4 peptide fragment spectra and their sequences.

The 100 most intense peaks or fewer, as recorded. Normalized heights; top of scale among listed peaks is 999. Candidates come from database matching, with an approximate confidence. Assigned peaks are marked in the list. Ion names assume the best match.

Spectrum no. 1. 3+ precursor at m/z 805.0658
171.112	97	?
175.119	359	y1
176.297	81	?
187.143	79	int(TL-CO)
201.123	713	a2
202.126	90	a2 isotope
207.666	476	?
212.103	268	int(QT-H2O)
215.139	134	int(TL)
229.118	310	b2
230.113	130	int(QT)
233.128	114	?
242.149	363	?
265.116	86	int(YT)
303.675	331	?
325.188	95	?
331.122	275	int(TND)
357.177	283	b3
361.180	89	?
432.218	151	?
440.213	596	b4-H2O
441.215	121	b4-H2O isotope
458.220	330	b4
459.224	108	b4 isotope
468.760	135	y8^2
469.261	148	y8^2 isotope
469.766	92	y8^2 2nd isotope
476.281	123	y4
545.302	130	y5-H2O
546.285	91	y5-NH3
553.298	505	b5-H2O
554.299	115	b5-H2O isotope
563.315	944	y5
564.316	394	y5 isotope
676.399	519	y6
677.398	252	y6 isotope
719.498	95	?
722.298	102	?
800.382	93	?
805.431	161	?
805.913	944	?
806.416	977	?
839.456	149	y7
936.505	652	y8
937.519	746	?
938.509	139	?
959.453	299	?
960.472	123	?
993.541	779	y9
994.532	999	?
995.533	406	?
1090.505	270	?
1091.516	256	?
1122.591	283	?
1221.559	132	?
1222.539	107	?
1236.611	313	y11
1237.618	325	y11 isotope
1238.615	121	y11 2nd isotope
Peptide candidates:
1. DIQTLYTNDLDQGPYISSTLR 99%
Theoretical neutral mass: 2412.1809 Da
Probable co-eluting peptide: AVAFMMDDALLAGER [z=2] - b2 171.11, b3 242.15, y3 361.18, y4 432.22, y11 1221.56

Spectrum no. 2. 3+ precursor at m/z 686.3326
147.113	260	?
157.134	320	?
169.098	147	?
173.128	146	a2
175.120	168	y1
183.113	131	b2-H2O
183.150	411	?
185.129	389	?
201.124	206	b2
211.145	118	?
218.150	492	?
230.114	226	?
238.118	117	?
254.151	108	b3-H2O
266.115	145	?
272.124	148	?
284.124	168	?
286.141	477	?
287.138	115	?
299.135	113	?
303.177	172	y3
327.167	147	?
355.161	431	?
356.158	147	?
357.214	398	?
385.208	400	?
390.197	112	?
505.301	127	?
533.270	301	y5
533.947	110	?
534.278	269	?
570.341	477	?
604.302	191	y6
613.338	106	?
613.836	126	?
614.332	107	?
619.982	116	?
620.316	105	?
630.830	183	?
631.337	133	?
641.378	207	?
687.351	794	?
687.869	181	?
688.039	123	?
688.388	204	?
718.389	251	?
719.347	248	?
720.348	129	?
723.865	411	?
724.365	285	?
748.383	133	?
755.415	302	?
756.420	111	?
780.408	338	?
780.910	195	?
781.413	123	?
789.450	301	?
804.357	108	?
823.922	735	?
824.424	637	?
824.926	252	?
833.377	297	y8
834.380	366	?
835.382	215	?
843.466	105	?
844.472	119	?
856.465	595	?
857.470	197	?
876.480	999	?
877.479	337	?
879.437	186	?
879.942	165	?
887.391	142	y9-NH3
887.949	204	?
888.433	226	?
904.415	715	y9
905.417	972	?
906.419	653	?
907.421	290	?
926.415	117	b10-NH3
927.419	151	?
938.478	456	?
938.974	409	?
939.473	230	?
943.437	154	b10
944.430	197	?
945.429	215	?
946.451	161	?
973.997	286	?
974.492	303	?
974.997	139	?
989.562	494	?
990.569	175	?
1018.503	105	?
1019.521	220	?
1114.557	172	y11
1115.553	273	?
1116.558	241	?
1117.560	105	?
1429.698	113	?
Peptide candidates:
1. LSAQGMGPSNPIADNATEAGR 90%
Theoretical neutral mass: 2055.9644 Da

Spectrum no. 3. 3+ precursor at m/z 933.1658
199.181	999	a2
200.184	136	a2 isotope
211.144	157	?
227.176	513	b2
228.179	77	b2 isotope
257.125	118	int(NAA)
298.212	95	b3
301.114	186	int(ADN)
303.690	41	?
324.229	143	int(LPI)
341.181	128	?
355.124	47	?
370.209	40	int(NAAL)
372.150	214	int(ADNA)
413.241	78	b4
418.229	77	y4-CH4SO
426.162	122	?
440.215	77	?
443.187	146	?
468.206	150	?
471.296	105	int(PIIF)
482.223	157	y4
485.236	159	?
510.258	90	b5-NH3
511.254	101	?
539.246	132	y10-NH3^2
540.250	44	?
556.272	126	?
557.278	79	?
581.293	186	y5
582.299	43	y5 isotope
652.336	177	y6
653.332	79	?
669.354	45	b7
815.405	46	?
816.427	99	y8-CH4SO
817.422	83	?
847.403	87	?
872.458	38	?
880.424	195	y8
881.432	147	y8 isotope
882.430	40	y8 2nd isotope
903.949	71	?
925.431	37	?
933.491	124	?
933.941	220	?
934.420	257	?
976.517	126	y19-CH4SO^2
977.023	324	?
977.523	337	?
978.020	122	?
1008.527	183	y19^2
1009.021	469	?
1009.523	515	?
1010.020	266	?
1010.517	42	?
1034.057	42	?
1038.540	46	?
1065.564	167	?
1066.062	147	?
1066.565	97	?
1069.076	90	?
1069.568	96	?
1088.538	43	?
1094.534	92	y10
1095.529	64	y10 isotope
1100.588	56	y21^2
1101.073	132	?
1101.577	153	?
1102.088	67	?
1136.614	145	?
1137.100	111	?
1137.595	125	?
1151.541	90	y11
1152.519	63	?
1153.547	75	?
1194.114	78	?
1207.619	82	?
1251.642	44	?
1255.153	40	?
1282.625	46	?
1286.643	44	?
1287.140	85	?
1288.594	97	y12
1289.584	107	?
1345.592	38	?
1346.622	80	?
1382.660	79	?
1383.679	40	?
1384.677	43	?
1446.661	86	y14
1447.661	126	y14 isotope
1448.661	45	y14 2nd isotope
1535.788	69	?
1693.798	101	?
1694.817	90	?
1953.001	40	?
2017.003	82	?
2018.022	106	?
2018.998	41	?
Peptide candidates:
1. LIADNAALPIIFVTGHGDVPMAVSTM[+15.9949]K 99%
Theoretical neutral mass: 2796.4554 Da

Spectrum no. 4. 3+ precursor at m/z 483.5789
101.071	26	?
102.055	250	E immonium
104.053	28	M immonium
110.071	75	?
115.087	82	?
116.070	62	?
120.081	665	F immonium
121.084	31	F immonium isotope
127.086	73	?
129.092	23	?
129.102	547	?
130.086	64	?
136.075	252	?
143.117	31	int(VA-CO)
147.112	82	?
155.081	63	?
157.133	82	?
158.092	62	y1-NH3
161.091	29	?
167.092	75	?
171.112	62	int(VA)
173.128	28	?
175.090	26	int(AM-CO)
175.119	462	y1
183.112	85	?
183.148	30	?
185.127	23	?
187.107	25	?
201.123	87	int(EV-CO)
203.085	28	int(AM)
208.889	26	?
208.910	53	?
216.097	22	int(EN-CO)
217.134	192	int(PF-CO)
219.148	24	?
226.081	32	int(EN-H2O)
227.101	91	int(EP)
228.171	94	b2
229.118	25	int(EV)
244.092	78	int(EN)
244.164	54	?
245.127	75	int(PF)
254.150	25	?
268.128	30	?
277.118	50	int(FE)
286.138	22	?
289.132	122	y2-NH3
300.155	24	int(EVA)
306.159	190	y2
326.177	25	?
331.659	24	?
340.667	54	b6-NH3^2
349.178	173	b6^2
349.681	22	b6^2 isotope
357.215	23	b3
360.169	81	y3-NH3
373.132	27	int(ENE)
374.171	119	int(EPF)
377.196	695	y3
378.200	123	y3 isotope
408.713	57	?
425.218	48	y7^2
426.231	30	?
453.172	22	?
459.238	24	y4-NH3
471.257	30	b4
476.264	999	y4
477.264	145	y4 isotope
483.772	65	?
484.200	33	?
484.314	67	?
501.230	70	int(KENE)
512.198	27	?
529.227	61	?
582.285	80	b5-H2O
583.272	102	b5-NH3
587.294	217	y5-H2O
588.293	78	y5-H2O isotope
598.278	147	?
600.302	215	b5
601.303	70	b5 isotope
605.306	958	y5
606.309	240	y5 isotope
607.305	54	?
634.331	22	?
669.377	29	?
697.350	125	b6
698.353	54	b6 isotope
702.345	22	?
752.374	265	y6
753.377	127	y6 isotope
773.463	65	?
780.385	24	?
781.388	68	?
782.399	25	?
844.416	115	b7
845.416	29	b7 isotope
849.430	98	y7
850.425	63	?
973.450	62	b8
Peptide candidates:
1. VKENEPFEVAMR 95%
2. KVENEPFEVAMR 5%
Theoretical neutral mass: 1447.7129 Da

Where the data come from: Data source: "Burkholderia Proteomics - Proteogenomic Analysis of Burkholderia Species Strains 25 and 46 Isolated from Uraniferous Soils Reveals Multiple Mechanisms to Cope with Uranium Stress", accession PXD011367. The analysed material came from Burkholderia sp. H5.7(2011). Conditions of this sample: strain: SRS-46; genome: SAMN08567954; material: cells; treatment: uranyl nitrate; dose: 1000 µM uranium; time: 1 day; medium: 4 M medium with 0.04% yeast extract. Digest: trypsin. Which instrument? Q Exactive.